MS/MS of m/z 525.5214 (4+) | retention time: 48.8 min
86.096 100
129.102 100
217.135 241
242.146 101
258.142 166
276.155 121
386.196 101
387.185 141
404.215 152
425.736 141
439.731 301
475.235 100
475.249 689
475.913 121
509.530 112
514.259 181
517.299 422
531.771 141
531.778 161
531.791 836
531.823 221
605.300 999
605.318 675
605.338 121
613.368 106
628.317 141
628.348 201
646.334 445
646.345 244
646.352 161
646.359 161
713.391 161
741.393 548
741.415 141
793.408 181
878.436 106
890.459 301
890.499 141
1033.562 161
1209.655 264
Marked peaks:
- Imm-L/I, 86.10
- y(1)-H2O, 129.10
- internal LQ, 242.15
- y(2)-H2O, 258.14
- y(2), 276.16
- y(3)-H2O, 386.20
- y(3)-NH3, 387.19
- y(3), 404.22
- b(7)^2, 439.73
- b(8)^2, 475.25
- b(4), 514.26
- y(4), 517.30
- b(9)^2, 531.79
- b(10)^2, 605.30
- y(5)-H2O, 628.32
- y(5), 646.35
- a(6), 713.39
- b(6), 741.39
- y(6), 793.41
- b(7), 878.44
- y(7), 890.46
Ranked matches: {"DRIEVQHALM(+15.99)PFELQEK": "secure"}
Modifications: oxidation on M10 | Share of listed intensity explained: 62% | Protein match: Fumarate reductase flavoprotein subunit (frdA, O06913) | Protein positions: 656-672 | Taxon: Helicobacter pylori

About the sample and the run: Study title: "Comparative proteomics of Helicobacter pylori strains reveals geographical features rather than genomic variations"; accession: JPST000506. Sample details: organism: Helicobacter pylori. Digested with trypsin.